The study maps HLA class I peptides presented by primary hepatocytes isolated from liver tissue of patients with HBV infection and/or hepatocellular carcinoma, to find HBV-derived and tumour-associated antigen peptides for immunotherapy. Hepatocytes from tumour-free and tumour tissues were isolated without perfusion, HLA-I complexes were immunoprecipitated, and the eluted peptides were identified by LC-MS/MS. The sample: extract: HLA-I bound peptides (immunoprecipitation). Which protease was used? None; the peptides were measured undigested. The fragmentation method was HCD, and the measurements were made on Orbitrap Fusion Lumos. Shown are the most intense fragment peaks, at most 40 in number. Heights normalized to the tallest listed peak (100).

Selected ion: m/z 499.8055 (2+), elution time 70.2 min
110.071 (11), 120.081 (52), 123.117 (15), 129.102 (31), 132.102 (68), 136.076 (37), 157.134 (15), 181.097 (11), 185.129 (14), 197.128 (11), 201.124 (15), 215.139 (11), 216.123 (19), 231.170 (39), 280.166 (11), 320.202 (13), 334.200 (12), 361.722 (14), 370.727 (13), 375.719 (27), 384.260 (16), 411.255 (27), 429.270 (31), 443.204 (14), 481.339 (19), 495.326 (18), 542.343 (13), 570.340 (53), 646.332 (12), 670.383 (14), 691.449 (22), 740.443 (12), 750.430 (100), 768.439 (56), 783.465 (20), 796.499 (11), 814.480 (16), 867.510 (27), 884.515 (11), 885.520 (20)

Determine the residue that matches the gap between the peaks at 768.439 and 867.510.
The spacing comes out at 99.071. That corresponds to valine (V), residue mass 99.068.

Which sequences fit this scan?
LAKAWPTVL
Chance of being right: 99%

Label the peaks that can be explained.
* 132.102 = y1
* 231.170 = y2
* 429.270 = y4
* 814.480 = y7
* 885.520 = y8
* 185.129 = b2
* 384.260 = b4
* 570.340 = b5
* 334.200 = b6++
* 768.439 = b7
* 867.510 = b8
* 750.430 = b7-H2O
* 375.719 = b7-H2O++
* 157.134 = a2
* 542.343 = a5
* 740.443 = a7
* 201.124 = int. TV

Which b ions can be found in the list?
b2, b4, b5, b6, b7 and b8.

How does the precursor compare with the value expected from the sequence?
The mass error is +0.4 ppm, as the calculated m/z is 499.8053.